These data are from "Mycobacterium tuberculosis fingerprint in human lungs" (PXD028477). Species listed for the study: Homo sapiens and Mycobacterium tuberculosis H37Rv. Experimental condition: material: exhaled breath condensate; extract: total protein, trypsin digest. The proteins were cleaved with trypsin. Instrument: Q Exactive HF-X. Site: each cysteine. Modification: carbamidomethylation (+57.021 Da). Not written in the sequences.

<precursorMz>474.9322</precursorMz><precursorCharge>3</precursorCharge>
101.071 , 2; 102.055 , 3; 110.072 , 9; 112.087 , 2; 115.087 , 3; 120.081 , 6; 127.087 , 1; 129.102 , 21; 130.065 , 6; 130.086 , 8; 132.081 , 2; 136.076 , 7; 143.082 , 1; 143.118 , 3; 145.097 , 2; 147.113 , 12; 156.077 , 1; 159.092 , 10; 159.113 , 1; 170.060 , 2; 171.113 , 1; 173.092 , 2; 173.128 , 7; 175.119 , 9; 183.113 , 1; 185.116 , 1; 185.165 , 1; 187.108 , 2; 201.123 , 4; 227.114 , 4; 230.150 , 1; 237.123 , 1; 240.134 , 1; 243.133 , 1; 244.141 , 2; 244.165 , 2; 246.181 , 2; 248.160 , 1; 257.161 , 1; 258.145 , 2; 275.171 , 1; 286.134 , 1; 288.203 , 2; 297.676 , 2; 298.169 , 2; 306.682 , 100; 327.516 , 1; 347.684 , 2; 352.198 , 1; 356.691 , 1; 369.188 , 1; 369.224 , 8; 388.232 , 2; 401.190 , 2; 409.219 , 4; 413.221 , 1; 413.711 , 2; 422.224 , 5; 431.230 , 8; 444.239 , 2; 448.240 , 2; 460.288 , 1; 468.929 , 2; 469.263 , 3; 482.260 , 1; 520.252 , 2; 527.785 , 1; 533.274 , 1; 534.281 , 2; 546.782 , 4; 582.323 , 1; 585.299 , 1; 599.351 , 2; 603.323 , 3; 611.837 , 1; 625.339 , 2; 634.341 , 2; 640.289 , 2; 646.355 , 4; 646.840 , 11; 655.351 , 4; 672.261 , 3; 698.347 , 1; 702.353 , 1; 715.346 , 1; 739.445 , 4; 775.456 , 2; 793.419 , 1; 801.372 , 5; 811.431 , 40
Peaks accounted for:
y1 +R	175.12
y3 +PP	369.22
y3²⁺	185.12
y5²⁺ +SR	306.68
y10²⁺	611.84
y11²⁺ +S	655.35
b2 +LS	201.12
b5 +IER	599.35
b7 +PD	811.43
b9²⁺ +SR	527.79
y3-NH3	352.20
y5-H2O²⁺	297.68
y5-NH3²⁺	298.17
y8-NH3²⁺	482.26
y9-NH3²⁺	546.78
y10-NH3²⁺	603.32
y11-NH3²⁺	646.84
b2-H2O	183.11
b5-NH3	582.32
b7-H2O	793.42
a2	173.13
precursor-H2O³⁺	468.93
int. IE	243.13
int. SR	244.14
int. RPD	369.19
imm E	102.06
imm R-NH3	112.09
Leading candidate: LSIERPDSRPPR 0.99
Mods: none; Elemental formula: C60H103N21O19; Theoretical neutral mass: 1421.7739 Da; Precursor mass error: +0.6 ppm; Share of listed intensity explained: 53%; Bond coverage: 6 of 11; Measured neutral mass: 1421.775 Da; Specificity: one end was not made by the enzyme; Order not shown by the fragments: I3-R5, P6-D7, S8-R9